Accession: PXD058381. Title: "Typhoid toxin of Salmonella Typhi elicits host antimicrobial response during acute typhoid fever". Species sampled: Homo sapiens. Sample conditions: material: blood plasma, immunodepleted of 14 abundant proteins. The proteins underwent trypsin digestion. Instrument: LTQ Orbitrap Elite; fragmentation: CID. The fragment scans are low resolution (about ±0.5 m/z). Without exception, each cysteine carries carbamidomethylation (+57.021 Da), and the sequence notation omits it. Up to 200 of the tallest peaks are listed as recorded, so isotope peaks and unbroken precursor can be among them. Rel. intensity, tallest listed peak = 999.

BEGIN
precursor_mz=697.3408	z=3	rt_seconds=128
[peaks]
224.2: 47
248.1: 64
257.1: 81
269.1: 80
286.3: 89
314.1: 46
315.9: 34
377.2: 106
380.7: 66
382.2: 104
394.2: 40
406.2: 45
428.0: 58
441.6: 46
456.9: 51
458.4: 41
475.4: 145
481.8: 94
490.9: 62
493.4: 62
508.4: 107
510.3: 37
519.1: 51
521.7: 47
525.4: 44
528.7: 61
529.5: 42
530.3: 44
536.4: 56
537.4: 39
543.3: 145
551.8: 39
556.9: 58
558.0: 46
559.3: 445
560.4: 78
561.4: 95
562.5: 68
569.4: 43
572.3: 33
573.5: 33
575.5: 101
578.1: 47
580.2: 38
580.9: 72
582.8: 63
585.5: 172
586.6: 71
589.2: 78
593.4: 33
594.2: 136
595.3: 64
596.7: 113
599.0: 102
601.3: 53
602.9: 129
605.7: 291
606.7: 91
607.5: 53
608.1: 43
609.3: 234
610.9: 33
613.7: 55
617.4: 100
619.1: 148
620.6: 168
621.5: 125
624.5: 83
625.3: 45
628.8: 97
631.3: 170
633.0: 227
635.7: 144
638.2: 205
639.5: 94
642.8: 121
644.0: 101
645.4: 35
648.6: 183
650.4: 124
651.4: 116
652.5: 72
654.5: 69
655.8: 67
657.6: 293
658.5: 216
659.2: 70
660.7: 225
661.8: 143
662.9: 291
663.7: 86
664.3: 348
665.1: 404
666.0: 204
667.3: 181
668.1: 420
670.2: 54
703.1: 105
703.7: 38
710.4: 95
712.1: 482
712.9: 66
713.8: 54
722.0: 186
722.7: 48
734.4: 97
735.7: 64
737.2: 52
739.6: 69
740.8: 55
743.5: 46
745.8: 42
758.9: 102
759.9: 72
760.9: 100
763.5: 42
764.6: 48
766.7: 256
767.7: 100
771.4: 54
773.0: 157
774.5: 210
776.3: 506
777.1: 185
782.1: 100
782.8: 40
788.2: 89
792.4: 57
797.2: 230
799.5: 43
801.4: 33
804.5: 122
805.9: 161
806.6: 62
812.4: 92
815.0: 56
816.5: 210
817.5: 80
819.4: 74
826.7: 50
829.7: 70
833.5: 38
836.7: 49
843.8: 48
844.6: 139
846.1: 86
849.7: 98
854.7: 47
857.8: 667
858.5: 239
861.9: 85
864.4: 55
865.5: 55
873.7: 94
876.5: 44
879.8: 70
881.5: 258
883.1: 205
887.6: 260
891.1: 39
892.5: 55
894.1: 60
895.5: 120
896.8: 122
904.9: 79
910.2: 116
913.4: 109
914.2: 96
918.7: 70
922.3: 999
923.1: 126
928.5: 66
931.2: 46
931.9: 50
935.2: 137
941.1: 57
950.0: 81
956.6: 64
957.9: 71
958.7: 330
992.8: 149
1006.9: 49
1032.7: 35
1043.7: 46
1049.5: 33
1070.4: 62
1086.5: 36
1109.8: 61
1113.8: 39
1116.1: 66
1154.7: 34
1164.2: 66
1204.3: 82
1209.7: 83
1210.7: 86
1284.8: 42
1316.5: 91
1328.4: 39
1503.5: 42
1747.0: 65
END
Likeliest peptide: SCEYKGRPPKAGAEPASER - almost certain
PTMs: only the fixed ones
Chemical formula: C87H140N28O30S
Calculated mass: 2089.0011 Da
Share of listed intensity explained: 26%
Cleavages seen: 13 of 18
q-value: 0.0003
Matched peaks: b_2 = 248.1, b_3 = 377.2, y_10++ = 508.4, y_11++ = 556.9, y_5 = 559.3, y_5 isotope = 560.4, b_11++ = 638.2, b_5 or y_18+++ = 668.1, y_14++ = 712.1, b_14++ = 766.7, y_15++ = 776.3, b_15++ = 815.0, y_8 = 816.5, y_8 isotope = 817.5, y_16++ = 857.8, b_7-NH3 = 864.4, b_7 = 881.5, y_9 = 887.6, b_17++ = 894.1, y_17++ = 922.3, b_18++ = 958.7, y_12 = 1209.7